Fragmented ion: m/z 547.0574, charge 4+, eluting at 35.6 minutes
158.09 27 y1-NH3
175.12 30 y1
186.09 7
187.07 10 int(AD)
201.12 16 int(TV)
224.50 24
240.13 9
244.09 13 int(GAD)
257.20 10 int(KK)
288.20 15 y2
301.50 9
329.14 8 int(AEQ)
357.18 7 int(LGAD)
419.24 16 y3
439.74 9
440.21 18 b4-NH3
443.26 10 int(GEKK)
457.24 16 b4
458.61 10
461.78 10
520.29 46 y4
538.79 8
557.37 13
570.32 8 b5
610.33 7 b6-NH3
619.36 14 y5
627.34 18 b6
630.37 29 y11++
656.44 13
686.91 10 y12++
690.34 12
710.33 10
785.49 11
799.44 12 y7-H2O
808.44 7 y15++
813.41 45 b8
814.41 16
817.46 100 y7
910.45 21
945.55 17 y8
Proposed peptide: KAEQLGADLGEKKPTVTMLR - high, 99%
Mods: none
Elemental formula: C94H165N27O30S
Precursor mass error: +3.1 ppm
Cleavages seen: 12 of 19
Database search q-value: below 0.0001
Neutral mass: 2184.200 Da

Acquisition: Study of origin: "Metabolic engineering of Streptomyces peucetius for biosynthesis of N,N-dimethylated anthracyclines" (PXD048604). Sample species: Streptomyces peucetius subsp. caesius. Enzymatic digestion was performed using trypsin. How were the spectra acquired? On Q Exactive HF, using HCD.